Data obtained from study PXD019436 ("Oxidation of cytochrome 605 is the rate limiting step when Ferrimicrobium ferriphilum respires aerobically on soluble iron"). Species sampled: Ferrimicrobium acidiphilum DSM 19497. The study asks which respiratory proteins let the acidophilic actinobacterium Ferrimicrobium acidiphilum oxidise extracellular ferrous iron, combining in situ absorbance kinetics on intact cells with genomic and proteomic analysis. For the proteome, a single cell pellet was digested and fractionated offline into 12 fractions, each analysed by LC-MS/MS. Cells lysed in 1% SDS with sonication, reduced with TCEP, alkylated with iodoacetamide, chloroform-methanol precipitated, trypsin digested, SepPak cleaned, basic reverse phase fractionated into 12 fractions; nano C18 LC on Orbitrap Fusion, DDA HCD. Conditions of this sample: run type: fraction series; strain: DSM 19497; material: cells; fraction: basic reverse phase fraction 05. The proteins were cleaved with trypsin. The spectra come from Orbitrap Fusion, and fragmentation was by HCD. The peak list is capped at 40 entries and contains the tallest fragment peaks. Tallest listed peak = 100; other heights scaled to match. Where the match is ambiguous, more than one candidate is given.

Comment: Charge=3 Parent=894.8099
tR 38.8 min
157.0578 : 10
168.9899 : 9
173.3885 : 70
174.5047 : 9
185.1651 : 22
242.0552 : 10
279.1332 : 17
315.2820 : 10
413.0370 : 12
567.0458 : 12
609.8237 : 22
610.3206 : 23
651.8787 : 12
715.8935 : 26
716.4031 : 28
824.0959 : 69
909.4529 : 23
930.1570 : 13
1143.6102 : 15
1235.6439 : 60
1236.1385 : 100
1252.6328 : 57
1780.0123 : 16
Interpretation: LVPDQIRPFVHQPFVSLGTDGFGR (prob. 60%)
Peak annotations: y22 2+ isotope 1236.1385, y22 3+ 824.0959, y22 2+ 1235.6439, y12 1252.6328, b12 2+ 715.8935, y9 909.4529, a2 185.1651, b21-H2O 2+ 1143.6102, b11 2+ 651.8787